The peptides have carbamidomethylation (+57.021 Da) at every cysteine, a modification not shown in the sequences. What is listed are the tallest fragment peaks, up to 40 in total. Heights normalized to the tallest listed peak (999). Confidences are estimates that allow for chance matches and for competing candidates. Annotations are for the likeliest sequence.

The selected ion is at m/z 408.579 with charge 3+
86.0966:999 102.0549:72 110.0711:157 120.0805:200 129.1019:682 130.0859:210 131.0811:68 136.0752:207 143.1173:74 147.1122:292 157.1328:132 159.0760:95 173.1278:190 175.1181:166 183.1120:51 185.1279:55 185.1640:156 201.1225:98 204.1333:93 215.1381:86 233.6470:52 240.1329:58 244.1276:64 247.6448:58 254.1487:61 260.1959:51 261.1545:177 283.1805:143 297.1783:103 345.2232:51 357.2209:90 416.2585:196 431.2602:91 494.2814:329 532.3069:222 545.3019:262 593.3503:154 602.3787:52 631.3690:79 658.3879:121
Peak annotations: 147.1122 is y1; 204.1333 is y2; 261.1545 is y3; 131.0811 is y3++; 431.2602 is y5; 532.3069 is y6; 631.3690 is y7; 201.1225 is b2; 357.2209 is b3; 494.2814 is b4; 247.6448 is b4++; 593.3503 is b5; 297.1783 is b5++; 129.1019 is y1-H2O; 130.0859 is y1-NH3; 244.1276 is y3-NH3; 183.1120 is b2-H2O; 173.1278 is a2; 159.0760 is internal TG; 86.0966 is imm(L/I); 110.0711 is imm(H)
Proposed peptide: SLRHVVTGLGGK, confident, 99%
Matched intensity: 66%
Bonds covered: 9 of 11
Precursor neutral mass: 1222.715 Da
Order not shown by the fragments: S1-L2, G8-L9

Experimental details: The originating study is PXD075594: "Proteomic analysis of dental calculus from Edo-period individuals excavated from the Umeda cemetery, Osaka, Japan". Sample details: organism: Homo sapiens; material: dental calculus (archaeological). Protein cleavage by trypsin. Acquired on Q Exactive Plus with HCD.